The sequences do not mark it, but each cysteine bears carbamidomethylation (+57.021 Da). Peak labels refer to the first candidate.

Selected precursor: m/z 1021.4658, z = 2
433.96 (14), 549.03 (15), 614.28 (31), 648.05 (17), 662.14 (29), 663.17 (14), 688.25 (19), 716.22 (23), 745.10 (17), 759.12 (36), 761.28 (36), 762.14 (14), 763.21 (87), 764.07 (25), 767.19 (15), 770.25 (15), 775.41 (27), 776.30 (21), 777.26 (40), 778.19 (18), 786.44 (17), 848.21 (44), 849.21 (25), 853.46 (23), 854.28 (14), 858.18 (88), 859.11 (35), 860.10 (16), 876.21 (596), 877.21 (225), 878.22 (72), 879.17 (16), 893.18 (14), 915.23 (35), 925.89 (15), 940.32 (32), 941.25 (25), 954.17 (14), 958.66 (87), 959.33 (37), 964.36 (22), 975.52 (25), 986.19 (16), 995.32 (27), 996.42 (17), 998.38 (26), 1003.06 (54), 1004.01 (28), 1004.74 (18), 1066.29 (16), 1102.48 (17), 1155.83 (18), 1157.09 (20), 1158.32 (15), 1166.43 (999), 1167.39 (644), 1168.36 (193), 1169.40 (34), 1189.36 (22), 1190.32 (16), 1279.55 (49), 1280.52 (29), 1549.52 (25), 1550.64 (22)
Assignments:
* 853.46 = y(7)+
* 940.32 = y(8)+
* 1166.43 = y(10)+
* 1279.55 = y(11)+
* 763.21 = b(6)+
* 876.21 = b(7)+
* 1189.36 = b(10)+
* 858.18 = b(7)-H2O+
* 848.21 = a(7)+
* 764.07 = b(6)+ isotope
* 854.28 = y(7)+ isotope
* 859.11 = b(7)-H2O+ isotope
* 877.21 = b(7)+ isotope
* 1167.39 = y(10)+ isotope
* 1190.32 = b(10)+ isotope
* 1280.52 = y(11)+ isotope
Peptide: DVDCCLIPESPFYLEGK - 0.90
Modifications: only the fixed ones | Elemental formula: C90H136N20O30S2 | Theoretical neutral mass: 2040.9173 Da | Error: -0.1 ppm | Explained intensity: 68%

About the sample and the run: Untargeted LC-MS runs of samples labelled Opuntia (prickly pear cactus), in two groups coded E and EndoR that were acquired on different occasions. Peptides were generated by digestion with trypsin. MS2 fragmentation method: CID. The fragment scans are low resolution (about ±0.5 m/z).